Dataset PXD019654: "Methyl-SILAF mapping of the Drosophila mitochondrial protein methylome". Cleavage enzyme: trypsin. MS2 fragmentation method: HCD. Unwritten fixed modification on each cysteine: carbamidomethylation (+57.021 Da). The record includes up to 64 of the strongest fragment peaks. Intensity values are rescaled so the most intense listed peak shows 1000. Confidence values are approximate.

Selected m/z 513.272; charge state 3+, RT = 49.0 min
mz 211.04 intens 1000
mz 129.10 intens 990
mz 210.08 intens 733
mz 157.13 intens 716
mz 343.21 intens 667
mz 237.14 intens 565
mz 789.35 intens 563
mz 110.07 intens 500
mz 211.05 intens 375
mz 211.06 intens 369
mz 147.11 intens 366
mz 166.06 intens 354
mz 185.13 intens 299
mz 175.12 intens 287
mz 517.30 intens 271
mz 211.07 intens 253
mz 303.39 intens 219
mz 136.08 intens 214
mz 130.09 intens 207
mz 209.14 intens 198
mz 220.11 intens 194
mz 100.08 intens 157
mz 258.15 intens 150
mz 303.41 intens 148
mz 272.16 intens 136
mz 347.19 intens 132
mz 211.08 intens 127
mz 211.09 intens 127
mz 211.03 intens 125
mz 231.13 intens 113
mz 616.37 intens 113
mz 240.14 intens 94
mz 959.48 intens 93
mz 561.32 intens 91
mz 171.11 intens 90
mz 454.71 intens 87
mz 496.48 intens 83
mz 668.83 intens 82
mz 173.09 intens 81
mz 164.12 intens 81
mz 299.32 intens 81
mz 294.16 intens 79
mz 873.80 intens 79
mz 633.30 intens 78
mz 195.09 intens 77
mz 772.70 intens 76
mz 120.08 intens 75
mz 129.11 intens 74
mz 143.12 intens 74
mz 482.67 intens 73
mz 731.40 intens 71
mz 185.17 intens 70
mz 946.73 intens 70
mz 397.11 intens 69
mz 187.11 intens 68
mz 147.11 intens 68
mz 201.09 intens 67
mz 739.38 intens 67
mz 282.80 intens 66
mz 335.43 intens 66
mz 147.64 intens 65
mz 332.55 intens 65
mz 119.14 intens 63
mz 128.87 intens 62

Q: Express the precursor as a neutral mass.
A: 1536.794 Da. Working: subtract the proton mass 1.00728 from the m/z, then multiply by 3.

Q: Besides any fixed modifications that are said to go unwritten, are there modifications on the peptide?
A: Negative.

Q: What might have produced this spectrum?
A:
  ALEKHNNDVGLAEK: 99%

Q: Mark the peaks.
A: 129.10 -> y1-H2O, 157.13 -> a2, 110.07 -> Imm-H, 147.11 -> y1, 185.13 -> b2, 517.30 -> y5, 130.09 -> y1-NH3, 258.15 -> y2-H2O, 347.19 -> y3, 616.37 -> y6, 959.48 -> y9, 561.32 -> b5-H2O, 668.83 -> y12-NH3++, 731.40 -> y7